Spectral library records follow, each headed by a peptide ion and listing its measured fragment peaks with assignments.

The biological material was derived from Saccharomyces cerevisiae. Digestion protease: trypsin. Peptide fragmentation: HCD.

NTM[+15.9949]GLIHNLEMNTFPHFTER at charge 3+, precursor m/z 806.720
101.072,7 102.056,4[imm. E]
104.054,7[imm. M] 110.072,16[imm. H]
120.081,21[imm. F] 129.067,5
129.103,8 136.076,7
143.119,5 147.114,6
166.063,4 169.062,4
171.077,5 171.150,39
175.119,22[y1] 186.088,7
188.104,7[a2] 197.129,4
199.145,23 214.157,7
216.098,9[b2] 221.130,6
235.120,7 245.077,4
252.111,5 256.168,4
273.193,6 285.157,4
301.117,9 316.115,7
329.131,4 339.167,5
340.176,4 345.173,11[y5^2]
345.226,10 353.221,5
384.230,4 393.699,25[y6^2]
400.186,5 405.212,6[y3]
420.153,4[b4] 429.201,6
460.255,4 467.228,5[y7^2]
501.197,5 547.286,26
552.282,15[y4] 553.278,5
570.286,4[b10^2] 592.827,18
600.266,7 654.313,4
660.374,20 661.370,6
671.338,4[y5-H2O] 678.348,4
682.314,4 685.330,5
689.342,12[y5] 699.333,5
713.341,4 731.407,46
734.850,4[b13-NH3^2] 769.373,4[y6-NH3]
784.390,6 784.891,12
786.392,88[y6] 790.398,4
796.390,5 797.907,6
798.408,9 802.445,100
812.409,5 865.537,4
886.922,9[y14^2] 915.533,54
933.459,16[y7] 943.472,5[y15^2]
986.565,43 1034.519,7[y8]
1053.509,4 1087.584,4
1110.541,11 1115.616,26
1116.606,7 1122.558,4
1139.567,6[b10] 1148.555,10[y9]
1184.651,19 1230.637,46
1257.619,5 1258.643,4
1259.659,7 1279.605,7[y10]
1280.590,4 1371.666,8
1398.695,5 1408.660,4[y11]
1415.719,44 1416.701,17
ID confidence: secure

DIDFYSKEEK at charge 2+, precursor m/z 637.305
101.072,4 105.419,4
110.072,18 120.081,9[imm. F]
129.103,27[y1-H2O] 130.086,7[y1-NH3]
136.076,20[imm. Y] 141.103,4
142.123,5 147.114,13[y1]
149.793,3 156.103,5
169.134,5 175.120,9
187.072,5 187.146,13
193.512,3 197.129,5
201.124,100[a2] 215.141,12
216.136,5[internal-SK] 229.118,25[b2]
235.110,7 243.134,4
254.150,9 258.146,7[y2-H2O]
272.162,4 279.135,7
286.106,3 288.121,13
300.156,6 344.147,20[b3]
344.192,3 361.188,3
373.209,7 380.205,4
383.192,4[y6-H2O^2] 401.204,14
405.204,4[y3] 445.281,3
446.282,3 508.252,4
513.234,4 514.239,5[y8-H2O^2]
523.247,8[y8^2] 533.296,8[y4]
572.792,4 573.265,5
612.304,6 620.326,20[y5]
655.304,4 660.352,3
752.324,3 758.408,30
759.413,34 765.376,5[y6-H2O]
770.344,5 783.388,19[y6]
797.745,4 872.507,6
899.378,6 930.468,14[y7]
1045.487,28[y8] 1058.554,9
ID confidence: secure

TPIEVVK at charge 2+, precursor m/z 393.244
100.716,1 112.889,1
127.088,4 129.103,24[y1-H2O]
130.067,2 130.087,24[y1-NH3]
136.076,4 140.141,1
147.113,33[y1] 153.103,7
155.082,4 157.135,2
171.114,25[a2] 171.150,19[internal-VV-CO]
171.166,2 175.120,4
181.098,2[b2-H2O] 183.150,28[internal-PI-CO]
185.131,2 185.166,8
199.108,10[b2] 199.144,8[internal-VV]
201.125,2[internal-EV-CO] 211.145,12[internal-PI]
213.161,2 215.141,3[internal-IE-CO]
228.173,3[y2-H2O] 229.120,5[internal-EV]
243.135,12[internal-IE] 246.182,20[y2]
248.161,5 277.156,2
287.138,2 294.188,3
312.195,4[b3] 328.189,2[internal-EVV]
340.189,21[internal-PIE] 342.204,14[internal-IEV]
342.720,100[y6^2] 345.252,11[y3]
362.224,1 384.237,2[p-H2O^2]
386.205,2 403.234,3
411.269,2 423.228,2[b4-H2O]
439.258,27[internal-PIEV] 439.334,2
441.230,7 456.282,8[y4-H2O]
474.295,35[y4] 510.331,3
512.307,2[a5] 516.315,6
522.296,2[b5-H2O] 538.323,6[internal-PIEVV]
540.299,6[b5] 574.290,4
587.371,72 597.363,1
684.432,29[y6] 686.429,6
687.375,2
ID confidence: secure

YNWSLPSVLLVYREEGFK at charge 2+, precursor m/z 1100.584
104.652,3 112.350,2
120.081,11[imm. F] 129.103,11[y1-H2O]
130.066,5 130.087,6[y1-NH3]
136.077,12[imm. Y] 147.114,10[y1]
159.092,17[imm. W] 170.879,3
171.663,3 175.120,4
185.092,3 219.151,4
226.124,3 233.094,3
233.165,6 256.110,4
261.090,6[b2-NH3] 261.128,3
261.160,12 273.135,3
278.116,35[b2] 279.116,5
301.131,6 303.206,4
304.168,7 346.178,5
351.204,4[y3] 369.193,4
370.152,7 374.243,6
390.237,5 416.157,7
447.167,3[b3-NH3] 460.220,5
464.195,13[b3] 477.262,4
480.248,4[y4] 507.233,3
516.185,5 533.219,12[b4-H2O]
534.212,10 551.231,9[b4]
583.277,3 601.292,3
618.306,4 619.298,3
624.328,6 628.312,4
636.329,4 646.311,6[b5-H2O]
664.303,4[b5] 674.314,3
753.401,4 765.394,5[y6]
769.430,17 825.980,5
876.420,4 928.442,5[y7]
929.476,6 940.467,3
962.522,7 969.975,4
978.497,5 978.985,7
1013.532,3 1019.538,3
1027.523,6[y8] 1029.529,4
1070.059,13 1070.547,7
1079.040,4 1092.552,8
1093.056,14 1140.608,7[y9]
1253.694,7[y10] 1254.700,10[b11-H2O]
1316.613,4 1332.643,3
1355.688,5 1409.769,4
1410.754,4 1440.795,9
1444.707,6 1449.734,5
1519.829,6[y13-NH3] 1536.842,40[y13]
1537.855,100 1580.334,4
1650.933,4 1736.968,4[y15]
1737.954,8
ID confidence: secure